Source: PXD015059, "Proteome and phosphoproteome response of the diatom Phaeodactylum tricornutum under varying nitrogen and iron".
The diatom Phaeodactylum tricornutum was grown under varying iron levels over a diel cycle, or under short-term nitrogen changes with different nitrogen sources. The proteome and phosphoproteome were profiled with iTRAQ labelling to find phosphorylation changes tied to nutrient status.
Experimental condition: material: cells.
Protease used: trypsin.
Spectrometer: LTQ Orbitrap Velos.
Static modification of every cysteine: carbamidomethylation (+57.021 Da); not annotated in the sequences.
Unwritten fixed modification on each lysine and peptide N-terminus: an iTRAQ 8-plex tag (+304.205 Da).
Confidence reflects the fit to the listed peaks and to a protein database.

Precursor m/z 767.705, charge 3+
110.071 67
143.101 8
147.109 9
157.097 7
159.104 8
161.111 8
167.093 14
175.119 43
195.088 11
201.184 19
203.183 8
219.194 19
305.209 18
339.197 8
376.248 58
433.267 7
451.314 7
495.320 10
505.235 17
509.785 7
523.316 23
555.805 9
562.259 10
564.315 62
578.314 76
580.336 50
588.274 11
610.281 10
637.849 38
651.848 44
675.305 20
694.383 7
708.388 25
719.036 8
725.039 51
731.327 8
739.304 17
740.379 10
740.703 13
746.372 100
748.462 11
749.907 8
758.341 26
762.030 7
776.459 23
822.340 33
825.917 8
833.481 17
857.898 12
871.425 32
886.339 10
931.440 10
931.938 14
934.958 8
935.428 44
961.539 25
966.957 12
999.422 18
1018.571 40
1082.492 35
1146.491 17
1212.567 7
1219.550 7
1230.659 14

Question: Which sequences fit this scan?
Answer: AFGPVGQGHFLM(ox)SM(ox)GASDR (confident)

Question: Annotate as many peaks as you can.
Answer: y1 = 175.119; y5 = 505.235; y7 = 739.304; y8 = 886.339; y9 = 999.422; y10 = 1146.491; b1 = 376.248; b2 = 523.316; b3 = 580.336; b5 = 776.459; b6 = 833.481; b7 = 961.539; b9^2 = 578.314; b10^2 = 651.848; b11^2 = 708.388; y6-CH4SO = 588.274; y7-CH4SO = 675.305; y8-CH4SO = 822.340; y9-CH4SO = 935.428; y10-CH4SO = 1082.492; y11-CH4SO = 1219.550; a2 = 495.320; a5 = 748.462; p-CH4SO^3 = 746.372; p-NH3^3 = 762.030; int(VG) = 157.097; int(GH-CO) = 167.093; int(GH) = 195.088; imm H = 110.071